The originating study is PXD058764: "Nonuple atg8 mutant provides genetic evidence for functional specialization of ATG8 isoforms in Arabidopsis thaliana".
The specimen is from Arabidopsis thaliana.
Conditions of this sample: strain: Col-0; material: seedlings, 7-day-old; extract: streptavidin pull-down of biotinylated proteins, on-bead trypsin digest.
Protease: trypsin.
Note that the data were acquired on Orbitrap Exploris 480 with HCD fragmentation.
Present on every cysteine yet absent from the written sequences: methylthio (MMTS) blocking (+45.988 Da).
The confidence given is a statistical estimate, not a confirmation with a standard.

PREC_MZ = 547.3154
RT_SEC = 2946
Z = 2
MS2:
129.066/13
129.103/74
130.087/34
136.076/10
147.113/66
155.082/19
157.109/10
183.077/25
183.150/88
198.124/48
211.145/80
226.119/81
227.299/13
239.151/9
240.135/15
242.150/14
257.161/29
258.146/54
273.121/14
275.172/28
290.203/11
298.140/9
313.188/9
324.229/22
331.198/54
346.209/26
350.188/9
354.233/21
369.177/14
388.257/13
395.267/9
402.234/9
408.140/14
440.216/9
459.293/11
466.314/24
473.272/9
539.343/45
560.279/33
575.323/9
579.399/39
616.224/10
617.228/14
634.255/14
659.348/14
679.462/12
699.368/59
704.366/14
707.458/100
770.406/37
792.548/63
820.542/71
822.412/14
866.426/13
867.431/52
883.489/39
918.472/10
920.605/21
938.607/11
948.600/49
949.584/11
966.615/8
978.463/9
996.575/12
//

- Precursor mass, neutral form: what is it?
  It is 1092.616 Da, since (m/z − 1.00728) × 2 gives that value.

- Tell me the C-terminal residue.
  K (lysine).

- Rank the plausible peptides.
  PLIAPEAAPSK (0.99)

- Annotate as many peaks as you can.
  y1	147.113
y3	331.198
y4	402.234
y5	473.272
y7	699.368
y7²⁺	350.188
y8	770.406
y9	883.489
y10	996.575
b2	211.145
b3	324.229
b4	395.267
y1-H2O	129.103
y1-NH3	130.087
y3-H2O	313.188
a2	183.150
internal AAP	240.135
internal APE	298.140
internal APEA	369.177